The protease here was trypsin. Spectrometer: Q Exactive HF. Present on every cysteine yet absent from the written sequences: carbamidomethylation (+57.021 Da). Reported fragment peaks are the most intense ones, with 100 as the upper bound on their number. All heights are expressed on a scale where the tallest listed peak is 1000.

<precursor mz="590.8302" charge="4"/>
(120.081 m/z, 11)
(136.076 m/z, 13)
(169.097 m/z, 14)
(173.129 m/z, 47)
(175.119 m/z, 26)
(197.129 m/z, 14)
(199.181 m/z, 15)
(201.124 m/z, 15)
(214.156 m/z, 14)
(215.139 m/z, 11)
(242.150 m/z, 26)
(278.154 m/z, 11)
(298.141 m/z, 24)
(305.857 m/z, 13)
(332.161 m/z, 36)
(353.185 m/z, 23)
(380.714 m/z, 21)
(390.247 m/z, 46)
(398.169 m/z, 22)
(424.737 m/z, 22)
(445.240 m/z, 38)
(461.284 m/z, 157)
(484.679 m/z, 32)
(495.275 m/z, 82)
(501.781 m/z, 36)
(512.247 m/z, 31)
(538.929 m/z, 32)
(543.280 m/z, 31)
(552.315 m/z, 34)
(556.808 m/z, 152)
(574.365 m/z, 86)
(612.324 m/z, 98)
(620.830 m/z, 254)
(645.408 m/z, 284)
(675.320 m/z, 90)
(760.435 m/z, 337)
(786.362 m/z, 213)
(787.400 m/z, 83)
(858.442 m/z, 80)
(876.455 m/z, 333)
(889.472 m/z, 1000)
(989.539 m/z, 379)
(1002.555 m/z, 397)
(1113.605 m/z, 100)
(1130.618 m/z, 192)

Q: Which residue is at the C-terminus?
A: That is arginine (R).

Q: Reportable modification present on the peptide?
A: No modifications to list.

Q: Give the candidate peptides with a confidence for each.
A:
1) EKHPEALALLQQIEDALASKR: very high, 99%

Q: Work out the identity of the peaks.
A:
m/z 175.119: y1
m/z 214.156: int. LQ-CO
m/z 242.150: int. LQ
m/z 298.141: int. PEA
m/z 380.714: y7²⁺
m/z 390.247: y3
m/z 445.240: y8²⁺
m/z 461.284: y4
m/z 495.275: b9²⁺
m/z 501.781: y9²⁺
m/z 556.808: y10-H2O²⁺
m/z 574.365: y5
m/z 620.830: y11-H2O²⁺
m/z 645.408: y6
m/z 675.320: b6-NH3
m/z 760.435: y7
m/z 787.400: b7-H2O
m/z 858.442: b15²⁺
m/z 876.455: b8
m/z 889.472: y8
m/z 989.539: b9
m/z 1002.555: y9
m/z 1113.605: y10-NH3
m/z 1130.618: y10

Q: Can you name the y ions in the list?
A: y1, y3, y4, y5, y6, y7, y8, y9 and y10.

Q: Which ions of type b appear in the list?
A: b8, b9 and b15.

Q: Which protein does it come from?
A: PCI domain-containing protein (BN1205_040520, B6KP08, Toxoplasma gondii), residues 56 to 76.

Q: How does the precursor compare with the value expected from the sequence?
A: With a calculated m/z of 590.8288, the error comes to +2.4 ppm.